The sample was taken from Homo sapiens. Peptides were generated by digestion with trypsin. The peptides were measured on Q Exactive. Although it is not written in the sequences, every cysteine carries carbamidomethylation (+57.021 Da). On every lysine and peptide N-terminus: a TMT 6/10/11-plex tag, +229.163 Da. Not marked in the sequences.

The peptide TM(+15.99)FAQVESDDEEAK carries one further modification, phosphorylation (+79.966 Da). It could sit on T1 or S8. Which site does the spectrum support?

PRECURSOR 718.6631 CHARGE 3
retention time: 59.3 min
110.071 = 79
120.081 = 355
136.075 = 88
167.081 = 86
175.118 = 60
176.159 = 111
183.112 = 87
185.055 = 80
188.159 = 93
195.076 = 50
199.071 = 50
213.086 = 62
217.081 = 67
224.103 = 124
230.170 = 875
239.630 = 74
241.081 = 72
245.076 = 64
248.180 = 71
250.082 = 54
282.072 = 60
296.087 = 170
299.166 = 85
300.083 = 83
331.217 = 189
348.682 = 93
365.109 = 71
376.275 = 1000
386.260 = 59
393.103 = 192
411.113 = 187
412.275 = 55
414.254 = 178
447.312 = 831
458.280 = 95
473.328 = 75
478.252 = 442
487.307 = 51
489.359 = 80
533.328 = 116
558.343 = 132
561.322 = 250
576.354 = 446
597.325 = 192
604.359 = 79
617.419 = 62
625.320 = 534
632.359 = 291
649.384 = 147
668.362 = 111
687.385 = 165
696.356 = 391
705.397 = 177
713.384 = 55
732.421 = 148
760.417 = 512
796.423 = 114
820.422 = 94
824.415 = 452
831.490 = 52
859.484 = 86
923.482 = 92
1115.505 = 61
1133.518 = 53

S8 bears the modification, and the peptide is TM(+15.99)FAQVES(+79.97)DDEEAK. S8 accounts for b2 at 478.252, b3 at 625.320 and b5 at 824.415, which T1 cannot do.

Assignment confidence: 0.99
Fragment ions: {"376.28": "y1", "447.31": "y2", "576.35": "y3", "705.40": "y4", "820.42": "y5", "331.22": "b1", "478.25": "b2", "625.32": "b3", "696.36": "b4", "824.42": "b5", "923.48": "b6", "558.34": "y3-H2O", "687.39": "y4-H2O", "1133.52": "y8-H3PO4", "414.25": "b2-CH4SO", "561.32": "b3-CH4SO", "632.36": "b4-CH4SO", "760.42": "b5-CH4SO", "859.48": "b6-CH4SO", "597.33": "a3", "668.36": "a4", "796.42": "a5", "217.08": "int DE-CO", "245.08": "int DE", "120.08": "imm(F)", "230.17": "tag ion"}